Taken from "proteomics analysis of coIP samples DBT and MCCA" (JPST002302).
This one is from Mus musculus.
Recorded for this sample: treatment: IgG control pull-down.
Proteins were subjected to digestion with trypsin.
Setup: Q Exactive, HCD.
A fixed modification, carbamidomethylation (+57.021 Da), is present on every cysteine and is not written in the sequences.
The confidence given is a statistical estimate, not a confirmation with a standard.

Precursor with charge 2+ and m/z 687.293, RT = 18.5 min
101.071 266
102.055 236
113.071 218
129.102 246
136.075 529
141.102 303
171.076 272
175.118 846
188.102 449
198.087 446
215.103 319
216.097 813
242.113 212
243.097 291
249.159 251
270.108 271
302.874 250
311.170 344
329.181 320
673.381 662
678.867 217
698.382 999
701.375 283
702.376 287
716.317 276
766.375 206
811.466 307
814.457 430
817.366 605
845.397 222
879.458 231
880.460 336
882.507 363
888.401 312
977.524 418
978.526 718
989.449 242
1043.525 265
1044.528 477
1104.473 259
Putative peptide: [Delta:H(2)C(2)]-NEDTATYFCAR (prob. 0.85)
PTMs: an acetaldehyde adduct on the N-terminus; Monoisotopic mass: 1372.5718 Da; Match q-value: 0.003; Residues the ladder does not order: N1-E2, Y7-A10
Fragment assignments: y1 at 175.118 | y5 at 716.317 | y6 at 817.366 | y7 at 888.401 | y8 at 989.449 | y9 at 1104.473 | b2 at 270.108 | a1 at 113.071 | a2 at 242.113 | Imm-E at 102.055 | Imm-Y at 136.075